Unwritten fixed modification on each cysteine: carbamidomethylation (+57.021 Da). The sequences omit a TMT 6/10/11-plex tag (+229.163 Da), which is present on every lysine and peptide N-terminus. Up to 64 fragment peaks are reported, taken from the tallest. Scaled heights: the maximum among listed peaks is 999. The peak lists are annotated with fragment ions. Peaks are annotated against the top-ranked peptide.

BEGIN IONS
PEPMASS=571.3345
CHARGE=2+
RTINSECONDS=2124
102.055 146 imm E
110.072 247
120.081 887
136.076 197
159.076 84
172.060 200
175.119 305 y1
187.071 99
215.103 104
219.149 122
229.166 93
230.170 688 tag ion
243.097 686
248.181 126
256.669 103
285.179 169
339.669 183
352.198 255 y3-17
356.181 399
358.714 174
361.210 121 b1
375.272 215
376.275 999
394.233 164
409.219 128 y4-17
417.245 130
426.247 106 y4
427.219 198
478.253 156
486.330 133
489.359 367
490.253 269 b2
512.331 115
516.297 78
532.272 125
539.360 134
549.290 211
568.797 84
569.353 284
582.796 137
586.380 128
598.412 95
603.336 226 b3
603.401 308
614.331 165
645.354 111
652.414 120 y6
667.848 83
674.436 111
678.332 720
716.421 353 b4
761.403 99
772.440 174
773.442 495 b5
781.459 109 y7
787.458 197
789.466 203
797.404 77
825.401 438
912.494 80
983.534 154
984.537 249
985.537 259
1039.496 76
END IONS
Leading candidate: MEILGPPR - 99%
Formula: C48[13C]4H89N12[15N]O13S
Precursor error: +1.4 ppm
Bond coverage: 6 of 7
Taxon: Oceanidesulfovibrio marinus
Neutral mass: 1140.654 Da
Cleavage: one end was not made by the enzyme
Order taken from the database: none

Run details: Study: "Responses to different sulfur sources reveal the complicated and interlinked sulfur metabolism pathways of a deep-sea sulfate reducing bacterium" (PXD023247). Biological source: Oceanidesulfovibrio marinus. Peptides were produced with trypsin as the protease. The spectra come from Q Exactive Plus, and fragmentation was by HCD.